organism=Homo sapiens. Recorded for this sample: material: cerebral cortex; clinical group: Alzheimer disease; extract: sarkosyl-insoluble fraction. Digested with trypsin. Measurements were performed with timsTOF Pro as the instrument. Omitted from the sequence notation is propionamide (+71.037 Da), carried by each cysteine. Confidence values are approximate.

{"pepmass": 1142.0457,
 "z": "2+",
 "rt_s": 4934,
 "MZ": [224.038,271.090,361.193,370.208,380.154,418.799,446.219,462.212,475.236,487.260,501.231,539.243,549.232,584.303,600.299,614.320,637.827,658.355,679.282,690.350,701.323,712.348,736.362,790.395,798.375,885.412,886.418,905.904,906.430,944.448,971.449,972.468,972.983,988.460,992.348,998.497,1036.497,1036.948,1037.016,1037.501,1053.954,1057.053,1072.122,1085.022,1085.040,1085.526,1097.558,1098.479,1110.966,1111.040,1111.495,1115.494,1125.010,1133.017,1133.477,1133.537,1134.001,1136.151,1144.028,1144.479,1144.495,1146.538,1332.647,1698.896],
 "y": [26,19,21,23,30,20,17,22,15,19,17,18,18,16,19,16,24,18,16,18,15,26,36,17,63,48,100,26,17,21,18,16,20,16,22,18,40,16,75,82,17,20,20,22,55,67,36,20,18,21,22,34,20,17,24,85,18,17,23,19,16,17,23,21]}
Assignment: NPQGPFATCQAVLSPSEYFR, probability 99%
Molecular formula: C102H151N27O31S
Mass error: -0.9 ppm
Share of listed intensity explained: 32%
Bonds covered: 10 of 19
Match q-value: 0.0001
Source protein: IgGFc-binding protein (FCGBP, Q9Y6R7)
Location: 5055-5074
Measured neutral mass: 2282.077 Da
Stretches of unproven order: G4-A7, T8-Q10, S16-R20
Ion assignments: {"380.154": "b4-NH3", "701.323": "y5", "712.348": "b7", "798.375": "y6", "885.412": "y7", "886.418": "y15-H2O^2+", "972.468": "y17^2+", "998.497": "y8", "1036.497": "y18^2+", "1085.022": "y19^2+", "1097.558": "y9", "1098.479": "b10-NH3", "1115.494": "b10", "1133.537": "prec-NH3^2+"}